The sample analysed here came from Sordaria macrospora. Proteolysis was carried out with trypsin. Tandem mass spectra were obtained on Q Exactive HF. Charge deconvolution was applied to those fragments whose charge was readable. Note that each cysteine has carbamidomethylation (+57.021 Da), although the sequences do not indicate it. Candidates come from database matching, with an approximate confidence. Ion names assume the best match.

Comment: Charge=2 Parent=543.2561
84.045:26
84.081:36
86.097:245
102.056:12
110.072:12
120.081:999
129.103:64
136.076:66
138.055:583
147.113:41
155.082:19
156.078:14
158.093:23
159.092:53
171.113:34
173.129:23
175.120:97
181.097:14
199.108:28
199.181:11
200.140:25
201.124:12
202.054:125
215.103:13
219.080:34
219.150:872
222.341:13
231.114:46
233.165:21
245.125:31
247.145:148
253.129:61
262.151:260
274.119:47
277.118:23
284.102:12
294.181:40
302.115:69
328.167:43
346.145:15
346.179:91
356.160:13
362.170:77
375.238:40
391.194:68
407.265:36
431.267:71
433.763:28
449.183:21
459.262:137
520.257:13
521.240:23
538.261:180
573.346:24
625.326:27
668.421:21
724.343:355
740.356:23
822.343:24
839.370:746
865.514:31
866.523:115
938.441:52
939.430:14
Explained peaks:
120.081  Imm-F
219.150  a_2
839.370  y_6
724.343  y_5
262.151  y_2
538.261  y_4
247.145  b_2
175.120  y_1
362.170  b_3
302.115  int(DW)
391.194  y_3
159.092  Imm-W
938.441  y_7
274.119  int(DW-CO)
245.125  y_2-NH3
84.045  Imm-E-H2O
822.343  y_6-NH3
158.093  y_1-NH3
277.118  int(FE)
521.240  y_4-NH3
449.183  int(DWF)
215.103  int(VD)
520.257  y_4-H2O
102.056  Imm-E
Matches:
* FVDWFESR | confident, 99%
Calculated monoisotopic mass: 1084.4978 Da
Precursor error: -0.1 ppm
Taxon: Sordaria macrospora
Observed mass: 1084.498 Da
Stretches of unproven order: none